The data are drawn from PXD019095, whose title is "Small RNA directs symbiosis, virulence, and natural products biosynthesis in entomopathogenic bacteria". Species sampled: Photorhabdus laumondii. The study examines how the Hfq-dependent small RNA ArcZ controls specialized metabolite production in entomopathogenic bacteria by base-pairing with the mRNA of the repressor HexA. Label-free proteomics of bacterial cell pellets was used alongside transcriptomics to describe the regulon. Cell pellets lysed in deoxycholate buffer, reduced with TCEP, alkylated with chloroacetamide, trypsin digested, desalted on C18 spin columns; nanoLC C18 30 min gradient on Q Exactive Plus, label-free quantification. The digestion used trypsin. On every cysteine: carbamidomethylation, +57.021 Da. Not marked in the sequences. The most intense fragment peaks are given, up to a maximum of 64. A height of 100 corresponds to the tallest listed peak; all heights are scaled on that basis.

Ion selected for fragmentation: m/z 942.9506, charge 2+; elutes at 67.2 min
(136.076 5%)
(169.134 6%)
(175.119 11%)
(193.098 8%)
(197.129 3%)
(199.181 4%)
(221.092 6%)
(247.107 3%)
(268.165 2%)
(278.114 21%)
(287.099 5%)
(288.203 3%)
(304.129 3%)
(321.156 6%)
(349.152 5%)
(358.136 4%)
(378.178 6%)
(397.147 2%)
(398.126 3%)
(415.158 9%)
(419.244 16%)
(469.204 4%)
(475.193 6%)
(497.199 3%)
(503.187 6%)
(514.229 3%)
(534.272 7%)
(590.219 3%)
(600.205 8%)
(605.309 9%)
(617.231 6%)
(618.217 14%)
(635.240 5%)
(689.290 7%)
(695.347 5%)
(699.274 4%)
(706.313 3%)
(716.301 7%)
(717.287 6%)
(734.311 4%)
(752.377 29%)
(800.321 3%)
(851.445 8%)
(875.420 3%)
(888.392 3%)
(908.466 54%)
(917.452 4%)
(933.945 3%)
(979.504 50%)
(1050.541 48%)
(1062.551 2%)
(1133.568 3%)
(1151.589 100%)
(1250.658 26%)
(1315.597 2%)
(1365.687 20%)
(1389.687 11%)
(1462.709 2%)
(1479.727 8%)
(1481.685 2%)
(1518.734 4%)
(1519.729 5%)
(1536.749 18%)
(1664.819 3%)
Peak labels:
175.119	y1 +R
288.203	y2 +L
419.244	y3 +M
534.272	y4 +D
605.309	y5 +A
752.377	y6 +F
851.445	y7 +V
908.466	y8 +G
979.504	y9 +A
1050.541	y10 +A
1151.589	y11 +T
1250.658	y12 +V
1365.687	y13 +D
1479.727	y14 +N
1536.749	y15 +G
1664.819	y17 +GA
221.092	b2 +GY
278.114	b3 +G
349.152	b4 +A
635.240	b7 +GND
734.311	b8 +V
1462.709	y14-NH3
1518.734	y15-H2O
1519.729	y15-NH3
503.187	b6-NH3
617.231	b7-H2O
618.217	b7-NH3
716.301	b8-H2O
717.287	b8-NH3
888.392	b10-H2O
193.098	a2
321.156	a4
706.313	a8
933.945	prec-H2O(2+)
287.099	int GND
358.136	int AGND
136.076	imm(Y)
ID: GYGAGNDVTAAGVFADMLR
ID confidence: firm, 99%
Modified residues: none; Chemical formula: C81H125N23O27S; Theoretical neutral mass: 1883.8836 Da; Error: +1.6 ppm; Cleavages seen: 17 of 18; Taxon: Photorhabdus laumondii; Neutral mass: 1883.887 Da